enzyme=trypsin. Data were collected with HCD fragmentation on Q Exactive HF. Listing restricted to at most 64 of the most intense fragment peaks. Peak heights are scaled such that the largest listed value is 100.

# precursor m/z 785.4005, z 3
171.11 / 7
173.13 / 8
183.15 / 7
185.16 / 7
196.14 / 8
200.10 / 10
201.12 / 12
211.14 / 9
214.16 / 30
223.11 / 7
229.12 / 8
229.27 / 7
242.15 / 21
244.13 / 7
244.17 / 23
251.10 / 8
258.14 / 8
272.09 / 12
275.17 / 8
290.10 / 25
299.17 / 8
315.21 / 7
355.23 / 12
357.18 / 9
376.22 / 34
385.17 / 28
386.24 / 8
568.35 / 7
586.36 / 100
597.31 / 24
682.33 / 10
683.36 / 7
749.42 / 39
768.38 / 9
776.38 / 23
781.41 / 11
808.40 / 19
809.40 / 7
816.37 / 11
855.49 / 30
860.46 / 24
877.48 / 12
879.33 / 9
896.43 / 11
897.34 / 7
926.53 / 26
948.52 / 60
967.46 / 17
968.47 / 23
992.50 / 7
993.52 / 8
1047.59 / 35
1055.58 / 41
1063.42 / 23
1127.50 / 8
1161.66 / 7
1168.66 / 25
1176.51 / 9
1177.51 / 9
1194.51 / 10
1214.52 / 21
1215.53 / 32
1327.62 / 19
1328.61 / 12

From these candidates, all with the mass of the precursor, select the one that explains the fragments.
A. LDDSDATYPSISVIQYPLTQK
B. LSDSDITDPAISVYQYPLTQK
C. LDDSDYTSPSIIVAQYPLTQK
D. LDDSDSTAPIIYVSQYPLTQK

LDDSDYTSPSIIVAQYPLTQK (C). Match counts for b and y ions: 6 for A, 6 for B, 10 for C and 6 for D.

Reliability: 99%
Marked peaks:
y2	275.17
y3	376.22
y5	586.36
y6	749.42
y7	877.48
y8	948.52
y9	1047.59
b2	229.12
b8	897.34
b11	1194.51
y2-17	258.14
y5-18	568.35
y7-17	860.46
b8-18	879.33
b10-18	1063.42
b11-18	1176.51
a2	201.12
internal VAQ	299.17
b11-18 13C	1177.51